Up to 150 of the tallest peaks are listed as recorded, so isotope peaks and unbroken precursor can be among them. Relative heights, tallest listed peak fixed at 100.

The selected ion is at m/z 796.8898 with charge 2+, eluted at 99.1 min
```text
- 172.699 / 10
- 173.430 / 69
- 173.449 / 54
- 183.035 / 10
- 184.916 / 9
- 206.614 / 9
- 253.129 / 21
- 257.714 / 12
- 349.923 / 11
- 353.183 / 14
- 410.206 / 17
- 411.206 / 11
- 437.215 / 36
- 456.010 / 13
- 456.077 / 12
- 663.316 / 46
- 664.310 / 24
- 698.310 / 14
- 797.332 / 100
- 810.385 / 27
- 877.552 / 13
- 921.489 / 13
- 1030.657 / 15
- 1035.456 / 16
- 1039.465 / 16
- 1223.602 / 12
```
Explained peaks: y2 +PH = 253.129, y4 +PS = 437.215, y6 +PE = 663.316, y7 +F = 810.385, y9-NH3 = 1035.456, b3-H2O = 353.183, b4-H2O = 410.206
Top candidate: ELQGLQNFPEPSPH
Match confidence: high, 90%
Not ruled out: none in contention
Formula: C71H105N19O23
Precursor error: +1.2 ppm
Matched intensity: 29%
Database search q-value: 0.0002

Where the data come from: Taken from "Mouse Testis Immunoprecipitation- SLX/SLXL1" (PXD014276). The origin of the sample is Mus musculus. Immunoprecipitation of SLX/SLXL1 from mouse testis lysate followed by mass spectrometry. Testes from wild type, Slx knockout, Slxl1 knockout and double knockout males were compared to identify interacting proteins. Digestion enzyme: trypsin. The fragments were produced by HCD.